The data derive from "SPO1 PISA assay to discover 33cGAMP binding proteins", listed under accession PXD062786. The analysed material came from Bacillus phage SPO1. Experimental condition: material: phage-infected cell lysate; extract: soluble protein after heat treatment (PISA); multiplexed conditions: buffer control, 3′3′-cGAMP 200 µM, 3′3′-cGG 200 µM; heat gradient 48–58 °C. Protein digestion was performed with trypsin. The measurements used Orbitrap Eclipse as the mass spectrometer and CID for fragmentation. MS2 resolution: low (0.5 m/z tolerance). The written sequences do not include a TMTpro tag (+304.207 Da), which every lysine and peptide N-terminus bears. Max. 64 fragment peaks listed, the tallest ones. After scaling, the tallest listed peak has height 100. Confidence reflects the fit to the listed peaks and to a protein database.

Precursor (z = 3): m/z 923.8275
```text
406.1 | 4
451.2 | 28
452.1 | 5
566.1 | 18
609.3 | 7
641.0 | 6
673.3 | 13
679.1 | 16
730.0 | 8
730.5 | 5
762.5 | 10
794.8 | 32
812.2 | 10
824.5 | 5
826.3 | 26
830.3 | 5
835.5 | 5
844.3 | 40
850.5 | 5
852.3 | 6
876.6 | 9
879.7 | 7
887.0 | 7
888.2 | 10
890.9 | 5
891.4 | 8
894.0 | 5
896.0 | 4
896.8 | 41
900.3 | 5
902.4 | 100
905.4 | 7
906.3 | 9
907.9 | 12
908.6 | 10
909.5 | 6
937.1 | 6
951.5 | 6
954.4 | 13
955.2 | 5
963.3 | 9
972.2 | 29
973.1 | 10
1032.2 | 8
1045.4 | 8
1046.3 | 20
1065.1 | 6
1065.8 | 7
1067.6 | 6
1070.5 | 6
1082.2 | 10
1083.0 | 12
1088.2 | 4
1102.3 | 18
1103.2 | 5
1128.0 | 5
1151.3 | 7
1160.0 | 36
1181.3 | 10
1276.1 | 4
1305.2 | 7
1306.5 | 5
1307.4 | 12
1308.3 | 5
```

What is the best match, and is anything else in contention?
TVVM[+15.9949]VTHEQNEVQQFLDK
Probability: 0.99

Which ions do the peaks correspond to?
[(406.1, "b1"), (451.2, "y1"), (452.1, "y1 iso1"), (566.1, "y2"), (609.3, "b8 2+"), (673.3, "b9 2+"), (679.1, "y3"), (730.0, "b10 2+"), (794.8, "b11 2+"), (826.3, "y4"), (844.3, "b12 2+"), (850.5, "b5"), (908.6, "b13 2+"), (954.4, "y5"), (963.3, "b14-H2O 2+"), (972.2, "b14 2+"), (1046.3, "b15 2+"), (1070.5, "b7-H2O"), (1082.2, "y6"), (1102.3, "b16 2+"), (1160.0, "b17 2+"), (1181.3, "y7")]

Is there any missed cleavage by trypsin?
There are none.